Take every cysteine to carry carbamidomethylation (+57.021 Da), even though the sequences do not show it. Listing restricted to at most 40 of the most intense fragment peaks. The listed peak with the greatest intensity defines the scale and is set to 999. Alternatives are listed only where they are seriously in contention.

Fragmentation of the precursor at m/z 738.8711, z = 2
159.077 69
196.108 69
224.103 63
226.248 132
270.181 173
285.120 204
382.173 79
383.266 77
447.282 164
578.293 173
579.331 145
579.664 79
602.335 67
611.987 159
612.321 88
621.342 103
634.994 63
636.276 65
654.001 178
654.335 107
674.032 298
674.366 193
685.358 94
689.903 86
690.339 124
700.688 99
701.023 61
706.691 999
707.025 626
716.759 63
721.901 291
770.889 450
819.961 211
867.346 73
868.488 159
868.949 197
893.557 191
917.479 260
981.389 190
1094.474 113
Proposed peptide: GLVLLNCAGGM[+15.9949]NNK [90%]
PTMs: oxidation on M11
Molecular formula: C60H105N19O20S2
Share of listed intensity explained: 10%
Marked peaks: 270.181 (b(3)), 383.266 (b(4)), 636.276 (y(6)), 867.346 (y(8)), 981.389 (y(9)), 1094.474 (y(10))

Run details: In terms of species, the sample is from Arabidopsis thaliana. Digest: trypsin. The instrument in this experiment was Q Exactive; ions were fragmented by HCD.